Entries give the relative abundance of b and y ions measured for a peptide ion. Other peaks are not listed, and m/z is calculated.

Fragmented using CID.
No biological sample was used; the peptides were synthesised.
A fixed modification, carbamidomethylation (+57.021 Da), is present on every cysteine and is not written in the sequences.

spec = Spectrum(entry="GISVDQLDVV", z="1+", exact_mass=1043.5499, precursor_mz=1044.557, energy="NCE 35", mz=[927.478, 874.452, 828.410, 713.383, 688.351, 600.299, 573.324, 472.240], y=[100.0, 5.0, 18.0, 8.0, 2.0, 3.0, 2.0, 1.0], assignment=["b9", "y8", "b8", "b7", "y6", "b6", "y5", "b5"])

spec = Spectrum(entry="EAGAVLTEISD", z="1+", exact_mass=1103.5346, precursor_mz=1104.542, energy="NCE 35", mz=[975.499, 971.504, 904.462, 884.472, 776.404, 771.388, 677.335, 642.346, 564.251, 541.298, 463.203, 428.214], y=[2.0, 60.0, 10.0, 100.0, 1.0, 57.0, 12.0, 8.0, 2.0, 12.0, 2.0, 1.0], assignment=["y10", "b10", "y9", "b9", "y7", "b8", "y6", "b7", "y5", "b6", "y4", "b5"])

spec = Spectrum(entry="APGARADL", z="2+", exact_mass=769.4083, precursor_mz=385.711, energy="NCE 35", mz=[699.378, 639.321, 602.326, 524.294, 474.267, 453.257, 350.193, 320.164, 301.666, 297.156, 169.097], y=[2.1, 2.1, 33.7, 1.1, 2.1, 1.1, 100.0, 6.3, 2.1, 2.1, 8.4], assignment=["y7", "b7", "y6", "b6", "y4", "b5", "y7++", "b7++", "y6++", "b4", "b2"])

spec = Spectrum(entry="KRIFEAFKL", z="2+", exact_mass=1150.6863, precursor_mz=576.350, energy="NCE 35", mz=[892.504, 867.497, 745.436, 674.398, 607.345, 545.356, 512.303, 510.803, 478.302, 446.756, 407.265, 285.203, 260.197], y=[61.0, 2.0, 14.0, 14.0, 1.0, 5.0, 4.0, 100.0, 7.0, 5.0, 3.0, 2.0, 8.0], assignment=["b7", "y7", "b6", "b5", "y5", "b4", "y8++", "b8++", "y4", "b7++", "y3", "b2", "y2"])